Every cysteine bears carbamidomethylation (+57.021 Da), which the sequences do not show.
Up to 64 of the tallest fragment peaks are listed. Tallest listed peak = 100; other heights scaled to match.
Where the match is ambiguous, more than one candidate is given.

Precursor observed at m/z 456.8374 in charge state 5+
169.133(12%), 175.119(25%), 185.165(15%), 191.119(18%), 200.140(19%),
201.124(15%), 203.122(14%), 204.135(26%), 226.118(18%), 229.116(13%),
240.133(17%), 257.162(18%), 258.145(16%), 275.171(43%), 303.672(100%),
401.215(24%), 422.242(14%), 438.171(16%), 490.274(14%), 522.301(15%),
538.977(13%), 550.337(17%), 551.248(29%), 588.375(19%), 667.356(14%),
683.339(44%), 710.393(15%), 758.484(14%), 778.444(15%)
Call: YADHNLFYNVHKLDKFAGK
Probability: 0.90
Formula: C107H154N28O28
Explained intensity: 28%
Bond coverage: 7 of 18
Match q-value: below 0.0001
Order taken from the database: Y1-F7, Y8-V10, H11-K12, L13-D14, G18-K19
Peak assignments:
204.135	y2
257.162	y3-H2O
258.145	y3-NH3
275.171	y3
422.242	y4
522.301	y9++
550.337	y5
710.393	y12++
778.444	y7

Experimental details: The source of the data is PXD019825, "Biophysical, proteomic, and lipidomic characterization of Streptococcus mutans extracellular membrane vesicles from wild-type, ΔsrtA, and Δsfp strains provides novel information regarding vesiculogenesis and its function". Origin (species): Streptococcus mutans serotype C. Sample conditions: material: cytoplasmic membrane; medium: Terleckyj defined medium; genotype: wild type. Digestion was done with trypsin. The mass spectrometer used for acquisition was Q Exactive HF.